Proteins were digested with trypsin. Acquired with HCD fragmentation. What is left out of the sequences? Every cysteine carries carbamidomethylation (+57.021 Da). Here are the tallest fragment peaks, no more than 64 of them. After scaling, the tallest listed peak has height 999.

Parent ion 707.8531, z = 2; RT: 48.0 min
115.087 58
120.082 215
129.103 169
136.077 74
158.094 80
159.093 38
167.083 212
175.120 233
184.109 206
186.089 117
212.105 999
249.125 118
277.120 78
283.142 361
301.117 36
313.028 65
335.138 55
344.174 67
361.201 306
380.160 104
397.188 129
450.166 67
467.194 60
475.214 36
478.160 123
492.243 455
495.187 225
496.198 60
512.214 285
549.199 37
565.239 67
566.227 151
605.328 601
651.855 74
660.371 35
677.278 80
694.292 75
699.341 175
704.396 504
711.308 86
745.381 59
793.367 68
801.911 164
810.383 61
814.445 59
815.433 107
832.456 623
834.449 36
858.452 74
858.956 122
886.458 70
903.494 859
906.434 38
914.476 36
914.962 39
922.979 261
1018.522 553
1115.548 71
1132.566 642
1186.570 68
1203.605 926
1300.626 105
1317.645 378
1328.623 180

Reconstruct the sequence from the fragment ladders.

Precursor m/z 707.8531 at 2+ works out to 1413.692 Da neutral mass.

y ladder from the C-terminus, baseline water + proton = 19.018:
y1 175.120: +156.102 = R
y2 361.201: +186.081 = W
y3 492.243: +131.042 = M
y4 605.328: +113.085 = L/I
y5 704.396: +99.068 = V
y6 832.456: +128.060 = Q
y7 903.494: +71.038 = A
y8 1018.522: +115.028 = D
y9 1132.566: +114.044 = N
y10 1203.605: +71.039 = A
y11 1317.645: +114.040 = N
Going from the last y ion to the whole peptide (MH+): 97.05 = P

b fragments, read from the N-terminus, starting with one proton (1.007):
b2 212.105: +211.098 = maybe N + P; order not shown
b3 283.142: +71.037 = A
b4 397.188: +114.046 = N
b5 512.214: +115.026 = D
b7 711.308: +199.094 = maybe A + Q; order not shown
b8 810.383: +99.075 = V

The matched peptide reads PNANDAQVLMWR and has a calculated mass of 1413.682 Da. Note that the steps do not separate L from I.

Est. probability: 99%
Interpreted peaks: [(212.105, "b(2)"), (1203.605, "y(10)"), (903.494, "y(7)"), (1132.566, "y(9)"), (832.456, "y(6)"), (605.328, "y(4)"), (1018.522, "y(8)"), (704.396, "y(5)"), (492.243, "y(3)"), (1317.645, "y(11)"), (283.142, "b(3)"), (361.201, "y(2)"), (512.214, "b(5)"), (175.120, "y(1)"), (495.187, "b(5)-NH3"), (184.109, "a(2)"), (699.341, "precursor-NH3++"), (566.227, "b(6)-NH3"), (397.188, "b(4)"), (186.089, "NA internal"), (815.433, "y(6)-NH3"), (1300.626, "y(11)-NH3"), (380.160, "b(4)-NH3"), (711.308, "b(7)"), (158.094, "y(1)-NH3"), (1115.548, "y(9)-NH3"), (1186.570, "y(10)-NH3"), (565.239, "b(6)-H2O"), (344.174, "y(2)-NH3"), (810.383, "b(8)"), (159.093, "imm W"), (906.434, "b(9)-NH3"), (301.117, "AND internal"), (475.214, "y(3)-NH3")]